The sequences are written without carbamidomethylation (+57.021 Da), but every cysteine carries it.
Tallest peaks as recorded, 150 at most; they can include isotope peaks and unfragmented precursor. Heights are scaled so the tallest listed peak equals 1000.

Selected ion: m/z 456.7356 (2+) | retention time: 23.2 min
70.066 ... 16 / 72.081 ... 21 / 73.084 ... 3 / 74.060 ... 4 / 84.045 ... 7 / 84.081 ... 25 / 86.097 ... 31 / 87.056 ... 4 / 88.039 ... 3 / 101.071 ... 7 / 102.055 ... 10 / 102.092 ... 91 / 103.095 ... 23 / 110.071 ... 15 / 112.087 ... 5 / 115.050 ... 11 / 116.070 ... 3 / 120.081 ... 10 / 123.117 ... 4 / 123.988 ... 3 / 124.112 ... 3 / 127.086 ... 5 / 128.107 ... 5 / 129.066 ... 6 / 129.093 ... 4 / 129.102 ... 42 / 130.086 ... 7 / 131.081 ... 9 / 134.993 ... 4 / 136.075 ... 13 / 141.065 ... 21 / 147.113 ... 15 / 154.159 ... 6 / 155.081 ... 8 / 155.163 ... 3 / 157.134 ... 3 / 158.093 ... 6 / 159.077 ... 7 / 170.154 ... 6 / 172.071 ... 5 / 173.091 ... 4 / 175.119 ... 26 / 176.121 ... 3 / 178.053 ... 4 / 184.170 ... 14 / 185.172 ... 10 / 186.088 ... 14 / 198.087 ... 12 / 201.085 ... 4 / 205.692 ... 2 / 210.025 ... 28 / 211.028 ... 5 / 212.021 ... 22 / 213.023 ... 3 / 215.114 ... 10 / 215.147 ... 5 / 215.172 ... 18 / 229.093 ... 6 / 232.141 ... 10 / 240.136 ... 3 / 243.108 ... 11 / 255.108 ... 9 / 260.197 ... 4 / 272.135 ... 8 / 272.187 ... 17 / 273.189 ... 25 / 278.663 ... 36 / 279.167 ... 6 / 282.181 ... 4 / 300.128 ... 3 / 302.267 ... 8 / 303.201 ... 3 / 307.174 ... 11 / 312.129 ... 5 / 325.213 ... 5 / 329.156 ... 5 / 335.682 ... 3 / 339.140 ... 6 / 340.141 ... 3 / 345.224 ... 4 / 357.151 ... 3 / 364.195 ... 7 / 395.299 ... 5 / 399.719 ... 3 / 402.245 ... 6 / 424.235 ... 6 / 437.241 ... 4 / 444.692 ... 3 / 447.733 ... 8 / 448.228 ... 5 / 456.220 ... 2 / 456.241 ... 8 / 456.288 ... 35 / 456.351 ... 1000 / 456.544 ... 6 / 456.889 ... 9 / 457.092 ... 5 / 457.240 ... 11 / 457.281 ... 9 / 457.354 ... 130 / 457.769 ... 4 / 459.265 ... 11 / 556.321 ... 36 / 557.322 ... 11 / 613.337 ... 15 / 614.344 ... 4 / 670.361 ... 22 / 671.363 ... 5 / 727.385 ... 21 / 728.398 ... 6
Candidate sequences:
* GGAGGGPGGIGR, probability 99%
Molecular formula: C36H61N15O13; Precursor mass error: -0.7 ppm; Cleavages seen: 10 of 11; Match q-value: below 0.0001; From protein: M-AAA protease subunit, Afg3/Yta10-like protein (Afg3-like, D7FYY6); Residues: 420-431; Taxon: Ectocarpus siliculosus; Residues the ladder does not order: none
Assigned peaks: {"70.066": "imm. P", "86.097": "imm. L/I", "87.056": "a2", "112.087": "imm. R-NH3", "115.050": "b2", "158.093": "a3", "172.071": "internal GGG", "175.119": "y1", "176.121": "y1 M+1", "186.088": "b3", "215.114": "y2-NH3", "232.141": "y2", "243.108": "b4", "272.135": "a5", "278.663": "y6++", "279.167": "y6++ M+1", "300.128": "b5", "307.174": "y7++", "329.156": "a6", "335.682": "y8++", "339.140": "b6-H2O", "345.224": "y3", "357.151": "b6", "364.195": "y9++", "399.719": "y10++", "402.245": "y4", "447.733": "precursor-H2O++", "448.228": "precursor-NH3++", "459.265": "y5", "556.321": "y6", "557.322": "y6 M+1", "613.337": "y7", "614.344": "y7 M+1", "670.361": "y8", "671.363": "y8 M+1", "727.385": "y9"}

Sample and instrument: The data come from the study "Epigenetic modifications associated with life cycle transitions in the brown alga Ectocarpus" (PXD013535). Species of origin: Ectocarpus siliculosus. Experimental condition: strain: Ec32; material: histones from isolated nuclei; extract: acid-extracted histones, SDS-PAGE gel band, protease digest. Peptides were generated by digestion with trypsin. These are HCD spectra acquired on Q Exactive HF-X.